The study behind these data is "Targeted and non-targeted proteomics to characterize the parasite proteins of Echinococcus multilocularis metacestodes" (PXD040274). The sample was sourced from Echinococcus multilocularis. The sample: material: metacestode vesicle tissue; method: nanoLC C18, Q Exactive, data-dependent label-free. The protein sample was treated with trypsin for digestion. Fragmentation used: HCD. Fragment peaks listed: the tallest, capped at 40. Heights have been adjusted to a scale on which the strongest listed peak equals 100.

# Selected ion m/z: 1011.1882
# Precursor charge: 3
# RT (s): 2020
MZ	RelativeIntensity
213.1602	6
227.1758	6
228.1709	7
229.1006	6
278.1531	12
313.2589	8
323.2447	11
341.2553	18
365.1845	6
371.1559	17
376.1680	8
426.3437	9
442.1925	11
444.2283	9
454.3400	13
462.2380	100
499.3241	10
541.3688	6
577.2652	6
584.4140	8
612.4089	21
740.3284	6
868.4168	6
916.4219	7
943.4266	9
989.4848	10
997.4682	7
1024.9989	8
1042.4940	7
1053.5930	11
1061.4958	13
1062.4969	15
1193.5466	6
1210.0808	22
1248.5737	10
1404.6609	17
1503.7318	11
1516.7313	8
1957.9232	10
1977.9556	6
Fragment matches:
278.1531	y(2)
365.1845	y(3)
462.2380	y(4)
577.2652	y(5)
740.3284	y(6)
868.4168	y(7)
997.4682	y(8)
1248.5737	y(10)
1404.6609	y(12)
1503.7318	y(13)
1977.9556	y(17)
989.4848	y(17)^2
1024.9989	y(18)^2
1210.0808	y(22)^2
228.1709	b(2)
341.2553	b(3)
454.3400	b(4)
541.3688	b(5)
612.4089	b(6)
1053.5930	b(11)
444.2283	y(4)-H2O
323.2447	b(3)-H2O
313.2589	a(3)
426.3437	a(4)
584.4140	a(6)
213.1602	int(VI)
227.1758	int(II)
229.1006	int(PM)
371.1559	int(PSAD)
376.1680	int(PMF)
442.1925	int(PSADA)
Suggested sequence: KVIISAPSADAPMFVVGVNHEKYDPSMK via the M+1 peak
Confidence in the match: 99%
Cleavages seen: 17 of 27
Organism: Echinococcus multilocularis